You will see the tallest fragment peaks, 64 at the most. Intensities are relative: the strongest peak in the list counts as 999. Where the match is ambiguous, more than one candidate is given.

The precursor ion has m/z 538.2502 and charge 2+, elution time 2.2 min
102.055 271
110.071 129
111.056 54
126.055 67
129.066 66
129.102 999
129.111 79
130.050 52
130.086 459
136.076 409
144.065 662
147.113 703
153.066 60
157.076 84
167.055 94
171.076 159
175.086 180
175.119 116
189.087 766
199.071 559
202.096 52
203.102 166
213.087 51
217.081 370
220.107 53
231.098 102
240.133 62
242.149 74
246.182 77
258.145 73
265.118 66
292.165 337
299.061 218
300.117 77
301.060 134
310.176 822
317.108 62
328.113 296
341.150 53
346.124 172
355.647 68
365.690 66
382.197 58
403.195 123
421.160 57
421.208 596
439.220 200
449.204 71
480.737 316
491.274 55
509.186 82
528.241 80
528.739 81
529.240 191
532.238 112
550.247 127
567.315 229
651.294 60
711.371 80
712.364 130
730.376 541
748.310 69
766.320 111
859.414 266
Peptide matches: {"DTEYKEYK": "confident"}
Precursor error: -1.0 ppm
Share of listed intensity explained: 73%
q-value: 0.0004
Precursor neutral mass: 1074.486 Da
Peptide ends: one end was not made by the enzyme
Order taken from the database: none
Peak annotations: 102.055 [immonium E], 129.102 [y1-H2O], 130.086 [y1-NH3], 136.076 [immonium Y], 147.113 [y1], 189.087 [a2], 199.071 [b2-H2O], 203.102 [internal-TE-CO], 213.087 [internal-TE-H2O], 217.081 [b2], 231.098 [internal-TE], 240.133 [internal-KE-H2O], 258.145 [internal-KE], 292.165 [y2-H2O], 310.176 [y2], 328.113 [b3-H2O], 346.124 [b3], 365.690 [y5++], 421.208 [y3-H2O], 439.220 [y3], 480.737 [y7++], 509.186 [b4], 529.240 [precursor-H2O++], 550.247 [internal-EYKE], 567.315 [y4], 712.364 [y5-H2O], 730.376 [y5], 748.310 [b6-H2O], 766.320 [b6], 859.414 [y6]

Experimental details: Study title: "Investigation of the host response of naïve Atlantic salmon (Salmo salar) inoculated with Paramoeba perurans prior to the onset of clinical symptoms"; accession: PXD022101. Sampled organism(s): Salmo salar. Sample details: material: blood serum. Digestion protease: trypsin. Spectra from Q Exactive, fragmentation method HCD.